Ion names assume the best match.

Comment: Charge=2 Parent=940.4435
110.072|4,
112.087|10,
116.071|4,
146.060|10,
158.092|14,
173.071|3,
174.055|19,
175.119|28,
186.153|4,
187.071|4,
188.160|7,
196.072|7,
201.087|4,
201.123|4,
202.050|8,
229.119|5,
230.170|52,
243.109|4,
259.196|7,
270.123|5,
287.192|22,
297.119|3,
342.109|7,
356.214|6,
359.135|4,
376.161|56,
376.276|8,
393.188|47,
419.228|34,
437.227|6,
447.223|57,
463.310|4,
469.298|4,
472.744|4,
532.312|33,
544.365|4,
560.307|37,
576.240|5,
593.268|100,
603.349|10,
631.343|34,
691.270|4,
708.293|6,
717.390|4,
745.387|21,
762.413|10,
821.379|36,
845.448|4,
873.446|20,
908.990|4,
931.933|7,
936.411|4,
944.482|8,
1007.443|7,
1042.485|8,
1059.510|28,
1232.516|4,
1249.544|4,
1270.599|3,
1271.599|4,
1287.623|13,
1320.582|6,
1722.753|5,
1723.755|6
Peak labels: 175.119 -> y1; 393.188 -> y2; 593.268 -> y4; 708.293 -> y5; 821.379 -> y6; 936.411 -> y7; 1007.443 -> y8; 1249.544 -> y10; 1320.582 -> y11; 287.192 -> b1; 447.223 -> b2; 560.307 -> b3; 631.343 -> b4; 745.387 -> b5; 873.446 -> b6; 944.482 -> b7; 1059.510 -> b8; 1287.623 -> b10; 158.092 -> y1-NH3; 376.161 -> y2-NH3; 576.240 -> y4-NH3; 691.270 -> y5-NH3; 1232.516 -> y10-NH3; 1042.485 -> b8-NH3; 1270.599 -> b10-NH3; 259.196 -> a1; 419.228 -> a2; 532.312 -> a3; 603.349 -> a4; 717.390 -> a5; 845.448 -> a6; 931.933 -> p-NH3^2; 187.071 -> internal AD; 201.087 -> internal AE; 201.123 -> internal DL-CO; 229.119 -> internal DL; 243.109 -> internal NQ; 112.087 -> R-NH3 immonium; 230.170 -> cleaved tag; 1271.599 -> b10-NH3 13C
Likeliest peptide: (tmt)-GC(cam)LANQADLDAEW(diox)R [fairly high]
Chemical formula: C75[13C]4H123N22[15N]O28S; Share of listed intensity explained: 84%; Cleavages seen: 12 of 13; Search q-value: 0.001; Measured neutral mass: 1878.872 Da; Residues whose order the peaks leave open: A11-E12

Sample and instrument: The sample was sourced from Mus musculus. Proteolysis was carried out with trypsin. Recorded with HCD fragmentation (instrument: Q Exactive).